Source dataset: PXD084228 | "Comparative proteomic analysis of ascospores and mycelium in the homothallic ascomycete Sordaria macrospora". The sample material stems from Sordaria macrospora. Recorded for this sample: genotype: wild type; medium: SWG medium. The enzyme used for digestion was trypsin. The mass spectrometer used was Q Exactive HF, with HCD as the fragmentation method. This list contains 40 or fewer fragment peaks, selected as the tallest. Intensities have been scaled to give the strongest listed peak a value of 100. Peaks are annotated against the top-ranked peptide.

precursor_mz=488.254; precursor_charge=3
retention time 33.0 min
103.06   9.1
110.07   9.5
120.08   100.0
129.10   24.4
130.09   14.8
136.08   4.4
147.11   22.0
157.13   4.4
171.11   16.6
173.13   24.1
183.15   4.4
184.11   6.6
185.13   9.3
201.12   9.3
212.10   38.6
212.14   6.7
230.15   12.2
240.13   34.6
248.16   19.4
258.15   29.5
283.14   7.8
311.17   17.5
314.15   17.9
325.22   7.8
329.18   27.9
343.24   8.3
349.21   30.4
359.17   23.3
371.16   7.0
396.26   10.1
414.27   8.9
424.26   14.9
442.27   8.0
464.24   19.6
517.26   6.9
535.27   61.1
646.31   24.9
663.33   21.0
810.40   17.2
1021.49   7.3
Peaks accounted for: y_1+ at 147.11, y_2+ at 248.16, y_3+ at 349.21, y_4+ at 464.24, y_5+ at 535.27, y_6+ at 663.33, y_7+ at 810.40, y_9+ at 1021.49, b_2+ at 171.11, b_3+ at 258.15, b_5+ at 442.27, y_1-H2O+ at 129.10, y_1-NH3+ at 130.09, y_5-H2O+ at 517.26, y_6-NH3+ at 646.31, b_3-H2O+ at 240.13, b_5-H2O+ at 424.26, a_3+ at 230.15, a_5+ at 414.27, int IA-CO at 157.13, int SI-CO at 173.13, int PN-CO at 184.11, int IA at 185.13, int SI at 201.12, int PN at 212.10, int APN at 283.14, int GSIA at 329.18, int PNF at 359.17, Imm-F at 120.08
Proposed peptides:
  LGSIAPNFQADTTK | fairly high
PTMs: none
Elemental formula: C64H103N17O22
Protein: Thioredoxin domain-containing protein (SMACR_07435, A0A8S8ZLW2)
Protein's organism: Sordaria macrospora
Measured neutral mass: 1461.740 Da
Stretches of unproven order: L1-G2, I4-A5, P6-N7